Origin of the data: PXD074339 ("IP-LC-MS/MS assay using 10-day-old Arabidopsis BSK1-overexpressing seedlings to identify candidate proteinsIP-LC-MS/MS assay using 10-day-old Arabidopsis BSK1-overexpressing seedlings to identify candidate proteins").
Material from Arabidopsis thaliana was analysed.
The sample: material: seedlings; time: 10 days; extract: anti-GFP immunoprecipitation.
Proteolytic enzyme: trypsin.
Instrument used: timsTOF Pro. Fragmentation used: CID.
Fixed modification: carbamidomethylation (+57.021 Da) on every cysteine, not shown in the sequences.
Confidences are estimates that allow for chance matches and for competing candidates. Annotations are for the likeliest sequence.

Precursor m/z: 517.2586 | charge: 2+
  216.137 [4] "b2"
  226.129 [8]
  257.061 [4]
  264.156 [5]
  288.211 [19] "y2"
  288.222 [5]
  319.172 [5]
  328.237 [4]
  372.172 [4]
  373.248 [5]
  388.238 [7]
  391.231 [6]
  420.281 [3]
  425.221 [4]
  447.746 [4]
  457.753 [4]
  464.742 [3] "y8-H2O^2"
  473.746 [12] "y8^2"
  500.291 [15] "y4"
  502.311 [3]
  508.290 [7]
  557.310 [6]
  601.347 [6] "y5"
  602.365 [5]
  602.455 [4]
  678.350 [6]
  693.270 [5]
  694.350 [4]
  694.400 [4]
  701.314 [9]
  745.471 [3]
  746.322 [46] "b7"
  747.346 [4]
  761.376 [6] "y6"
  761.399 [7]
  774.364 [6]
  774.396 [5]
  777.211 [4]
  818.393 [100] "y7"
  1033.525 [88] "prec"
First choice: SKGCTPDLR
Assignment confidence: 99%
Modified residues: only the fixed ones
Monoisotopic mass: 1032.5022 Da
Error: +0.4 ppm
Matched intensity: 67%
Backbone bonds with an ion: 6 of 8
Neutral mass: 1032.503 Da